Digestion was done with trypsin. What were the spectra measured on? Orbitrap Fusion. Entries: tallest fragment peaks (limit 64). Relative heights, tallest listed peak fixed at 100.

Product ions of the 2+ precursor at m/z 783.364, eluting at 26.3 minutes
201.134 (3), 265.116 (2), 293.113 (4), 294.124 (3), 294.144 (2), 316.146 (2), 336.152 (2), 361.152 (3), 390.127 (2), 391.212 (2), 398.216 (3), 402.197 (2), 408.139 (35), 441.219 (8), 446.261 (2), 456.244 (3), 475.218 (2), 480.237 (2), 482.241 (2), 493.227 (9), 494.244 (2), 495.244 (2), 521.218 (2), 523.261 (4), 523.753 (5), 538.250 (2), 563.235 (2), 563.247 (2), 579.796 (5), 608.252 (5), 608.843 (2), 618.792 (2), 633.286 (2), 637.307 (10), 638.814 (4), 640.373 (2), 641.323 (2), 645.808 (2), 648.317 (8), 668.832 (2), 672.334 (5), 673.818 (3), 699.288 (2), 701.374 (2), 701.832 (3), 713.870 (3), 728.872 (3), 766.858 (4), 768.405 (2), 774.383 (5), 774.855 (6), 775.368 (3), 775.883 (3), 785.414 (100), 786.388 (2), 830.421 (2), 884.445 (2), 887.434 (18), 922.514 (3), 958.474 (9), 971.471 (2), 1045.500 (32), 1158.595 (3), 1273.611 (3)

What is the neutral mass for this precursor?
Take the m/z, subtract 1.00728, multiply what remains by 2, and you get 1564.713 Da.

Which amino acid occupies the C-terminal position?
Arginine (R)

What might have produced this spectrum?
YEDISAGEFLHER - very high

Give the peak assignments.
441.22 -> y3+, 701.37 -> y5+, 830.42 -> y6+, 887.43 -> y7+, 958.47 -> y8+, 1045.50 -> y9+, 523.26 -> y9++, 1158.60 -> y10+, 579.80 -> y10++, 1273.61 -> y11+, 637.31 -> y11++, 701.83 -> y12++, 293.11 -> b2+, 408.14 -> b3+, 521.22 -> b4+, 608.25 -> b5+, 390.13 -> b3-H2O+, 265.12 -> a2+, 493.23 -> a4+, 774.86 -> precursor-NH3++, 398.22 -> int(FLH)

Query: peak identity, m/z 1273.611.
Peak m/z 1273.611 -> y11+: the last 11 residues (DISAGEFLHER), charge 1+.

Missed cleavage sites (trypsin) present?
No missed cleavages.

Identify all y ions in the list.
y3, y5, y6, y7, y8, y9, y10, y11 and y12.